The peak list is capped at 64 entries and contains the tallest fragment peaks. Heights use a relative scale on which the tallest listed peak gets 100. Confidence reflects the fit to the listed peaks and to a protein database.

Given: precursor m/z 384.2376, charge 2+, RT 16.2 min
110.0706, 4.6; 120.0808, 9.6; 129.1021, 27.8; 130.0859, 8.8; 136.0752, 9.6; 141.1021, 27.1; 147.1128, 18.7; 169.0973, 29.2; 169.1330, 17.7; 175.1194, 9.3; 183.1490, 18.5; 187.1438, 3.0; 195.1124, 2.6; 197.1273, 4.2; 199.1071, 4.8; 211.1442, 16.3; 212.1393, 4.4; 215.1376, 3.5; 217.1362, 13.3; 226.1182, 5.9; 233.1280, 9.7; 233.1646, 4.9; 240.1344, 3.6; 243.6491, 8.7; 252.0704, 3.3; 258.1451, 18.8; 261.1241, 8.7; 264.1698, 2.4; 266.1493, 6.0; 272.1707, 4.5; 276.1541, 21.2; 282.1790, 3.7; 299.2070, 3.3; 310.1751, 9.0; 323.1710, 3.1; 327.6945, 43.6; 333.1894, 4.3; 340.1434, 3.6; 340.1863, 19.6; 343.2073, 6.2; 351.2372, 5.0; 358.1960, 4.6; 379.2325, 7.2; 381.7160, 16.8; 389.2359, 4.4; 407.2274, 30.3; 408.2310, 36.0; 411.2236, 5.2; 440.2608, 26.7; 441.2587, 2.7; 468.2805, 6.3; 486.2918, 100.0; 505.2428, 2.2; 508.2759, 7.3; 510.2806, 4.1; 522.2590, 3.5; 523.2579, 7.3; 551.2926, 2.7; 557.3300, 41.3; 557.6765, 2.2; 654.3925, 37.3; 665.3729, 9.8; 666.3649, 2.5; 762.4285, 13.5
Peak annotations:
| m/z | ion |
|---|---|
| 147.11 | y1 |
| 389.24 | y3 |
| 486.29 | y4 |
| 243.65 | y4^2+ |
| 557.33 | y5 |
| 327.69 | y6^2+ |
| 211.14 | b2 |
| 282.18 | b3 |
| 379.23 | b4 |
| 508.28 | b5 |
| 129.10 | y1-H2O |
| 130.09 | y1-NH3 |
| 468.28 | y4-H2O |
| 264.17 | b3-H2O |
| 183.15 | a2 |
| 351.24 | a4 |
| 141.10 | internal-PA-CO |
| 169.10 | internal-PA |
| 266.15 | internal-PAP |
| 340.19 | internal-PEL |
| 411.22 | internal-APEL |
Suggested sequence: LPAPELK 99%
Modified residues: none
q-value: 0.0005
Protein match: Uncharacterized protein C18orf63 (C18orf63, Q68DL7)
Residues: 163-169
Organism: Homo sapiens
Precursor neutral mass: 766.461 Da

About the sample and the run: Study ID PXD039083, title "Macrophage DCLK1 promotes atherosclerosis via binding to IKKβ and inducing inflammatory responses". The origin of the sample is Homo sapiens. Lysates of 293T cells transfected with Flag-DCLK1 were immunoprecipitated with anti-Flag antibody or control IgG on Protein A+G agarose; LC-MS/MS on Q Exactive Plus. Sample details: strain: HEK293T; material: cell lysate immunoprecipitate; genotype: Flag-DCLK1 overexpression; extract: co-immunoprecipitation. Enzyme: trypsin. The instrument in this experiment was Q Exactive Plus; ions were fragmented by HCD.